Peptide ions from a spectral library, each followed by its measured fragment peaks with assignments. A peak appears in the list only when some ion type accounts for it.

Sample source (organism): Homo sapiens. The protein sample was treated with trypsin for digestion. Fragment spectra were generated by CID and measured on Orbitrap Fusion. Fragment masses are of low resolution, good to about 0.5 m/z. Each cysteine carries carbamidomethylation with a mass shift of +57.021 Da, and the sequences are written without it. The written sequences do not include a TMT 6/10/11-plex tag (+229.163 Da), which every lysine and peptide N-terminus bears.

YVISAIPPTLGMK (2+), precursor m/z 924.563
* peak 492.21 I=49 "b2+"
* peak 564.48 I=33 "y3+"
* peak 605.41 I=76 "b3+"
* peak 763.43 I=325 "b5+"
* peak 764.47 I=77 "b5+ 13C"
* peak 778.56 I=57 "y5+"
* peak 876.55 I=985 "b6+"
* peak 877.37 I=91 "b6+ 13C"
* peak 972.60 I=999 "y7+"
* peak 1243.81 I=129 "y10+"
* peak 1244.93 I=21 "y10+ 13C"
* peak 1455.98 I=58 "y12+"
Confidence in the match: very likely

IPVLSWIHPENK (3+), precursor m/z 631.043
* peak 315.28 I=57 "a1+"
* peak 343.22 I=190 "b1+"
* peak 358.71 I=132 "y4++"
* peak 376.20 I=108 "y1+"
* peak 454.48 I=114 "b6-H2O++"
* peak 490.29 I=134 "y2+"
* peak 539.41 I=38 "b3+"
* peak 588.26 I=270 "b8++"
* peak 699.39 I=49 "y4-NH3+"
* peak 716.41 I=999 "y4+"
* peak 717.34 I=505 "y4+ 13C"
* peak 739.42 I=82 "b5+"
* peak 740.53 I=51 "b5+ 13C"
* peak 758.86 I=102 "b11++"
* peak 775.25 I=606 "y11++"
* peak 835.48 I=45 "y5-H2O+"
* peak 853.55 I=133 "y5+"
* peak 854.47 I=54 "y5+ 13C"
* peak 925.56 I=127 "b6+"
* peak 966.49 I=38 "y6+"
* peak 1038.66 I=315 "b7+"
* peak 1175.69 I=35 "b8+"
Confidence in the match: near certain